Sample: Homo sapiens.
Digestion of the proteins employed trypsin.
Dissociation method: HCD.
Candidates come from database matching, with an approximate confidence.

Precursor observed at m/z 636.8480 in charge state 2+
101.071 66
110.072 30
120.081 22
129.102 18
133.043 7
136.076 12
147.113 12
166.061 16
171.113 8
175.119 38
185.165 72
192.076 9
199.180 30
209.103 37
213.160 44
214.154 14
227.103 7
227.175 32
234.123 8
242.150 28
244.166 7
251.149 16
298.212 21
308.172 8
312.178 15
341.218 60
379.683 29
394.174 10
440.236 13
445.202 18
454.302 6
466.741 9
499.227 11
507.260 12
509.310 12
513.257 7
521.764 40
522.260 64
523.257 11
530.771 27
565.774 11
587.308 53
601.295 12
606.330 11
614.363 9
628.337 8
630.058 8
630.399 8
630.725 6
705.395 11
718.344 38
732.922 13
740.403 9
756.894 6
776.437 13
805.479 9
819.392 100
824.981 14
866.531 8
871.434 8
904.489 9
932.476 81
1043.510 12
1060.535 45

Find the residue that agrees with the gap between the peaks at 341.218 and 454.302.
A gap of 113.084 fits leucine or isoleucine (L/I), residue mass 113.084.

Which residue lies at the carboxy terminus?
Residue: arginine (R).

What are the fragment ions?
imm. Q	101.07
imm. H	110.07
imm. F	120.08
y(1)	175.12
a(2)	185.17
b(2)	213.16
int. LQ-CO	214.15
int. LQ	242.15
y(2)	312.18
b(3)	341.22
y(3)	440.24
b(4)	454.30
y(7)²⁺	466.74
y(8)-H2O²⁺	521.76
y(8)-NH3²⁺	522.26
y(8)²⁺	530.77
y(4)	587.31
parent-NH3²⁺	628.34
y(5)	718.34
y(6)	819.39
y(7)	932.48
y(8)-NH3	1043.51
y(8)	1060.54

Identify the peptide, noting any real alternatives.
1. VLQLTMFQHR (confidence 0.99)

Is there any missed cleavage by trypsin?
The peptide contains none.

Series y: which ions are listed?
y1, y2, y3, y4, y5, y6, y7 and y8.

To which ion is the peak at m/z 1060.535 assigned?
m/z 1060.535 represents y(8), namely the last 8 residues (QLTMFQHR), charge 1+.